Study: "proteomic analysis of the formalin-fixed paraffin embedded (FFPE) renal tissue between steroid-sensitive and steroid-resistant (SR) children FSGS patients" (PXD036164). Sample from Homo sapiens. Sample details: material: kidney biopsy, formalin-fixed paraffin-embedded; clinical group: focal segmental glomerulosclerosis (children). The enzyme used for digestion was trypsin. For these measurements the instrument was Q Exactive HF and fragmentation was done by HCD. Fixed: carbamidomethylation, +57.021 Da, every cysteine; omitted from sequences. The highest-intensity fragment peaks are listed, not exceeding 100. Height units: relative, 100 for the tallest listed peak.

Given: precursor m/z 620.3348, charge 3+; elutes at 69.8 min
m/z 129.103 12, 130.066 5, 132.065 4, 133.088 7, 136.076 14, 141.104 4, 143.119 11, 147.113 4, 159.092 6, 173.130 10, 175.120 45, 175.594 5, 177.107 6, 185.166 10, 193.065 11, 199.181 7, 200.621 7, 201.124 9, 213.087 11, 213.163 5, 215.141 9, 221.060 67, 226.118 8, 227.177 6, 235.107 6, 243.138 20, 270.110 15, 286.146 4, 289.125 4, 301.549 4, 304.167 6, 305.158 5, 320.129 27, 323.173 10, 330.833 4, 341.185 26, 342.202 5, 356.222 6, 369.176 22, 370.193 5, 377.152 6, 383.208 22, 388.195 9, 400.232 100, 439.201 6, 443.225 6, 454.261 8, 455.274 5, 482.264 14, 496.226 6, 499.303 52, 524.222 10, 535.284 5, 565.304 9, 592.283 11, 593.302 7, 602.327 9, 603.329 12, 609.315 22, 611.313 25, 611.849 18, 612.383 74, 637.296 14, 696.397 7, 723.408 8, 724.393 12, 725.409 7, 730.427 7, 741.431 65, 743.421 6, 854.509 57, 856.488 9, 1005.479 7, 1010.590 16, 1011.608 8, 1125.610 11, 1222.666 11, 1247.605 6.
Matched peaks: 175.12 is y1 +R, 400.23 is y3 +PQ, 200.62 is y3²⁺, 499.30 is y4 +V, 612.38 is y5 +L, 741.43 is y6 +E, 854.51 is y7 +L, 1010.59 is y9 +GV, 1125.61 is y10 +D, 1222.67 is y11 +P, 611.85 is y11²⁺, 221.06 is b2 +GM[+31.9898], 320.13 is b3 +V, 524.22 is b5 +FG, 637.30 is b6 +I, 1005.48 is b10, 1247.61 is b12 +LE, 286.15 is y2-NH3, 383.21 is y3-NH3, 482.26 is y4-NH3, 723.41 is y6-H2O, 724.39 is y6-NH3, 603.33 is y11-NH3²⁺, 193.07 is a2, 496.23 is a5, 213.09 is internal PD, 226.12 is internal PQ, 270.11 is internal PDG, 304.17 is internal VFG, 342.20 is internal VLE, 356.22 is internal LEL, 369.18 is internal PDGV
Rank 1: GM[+31.9898]VFGIPDGVLELVPQR, probability 90%
Modifications: dioxidation on M2
Chemical formula: C83H135N21O25S
Intensity explained: 66%
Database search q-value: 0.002
Source protein: Basement membrane-specific heparan sulfate proteoglycan core protein (HSPG2, P98160)
Location: 486-502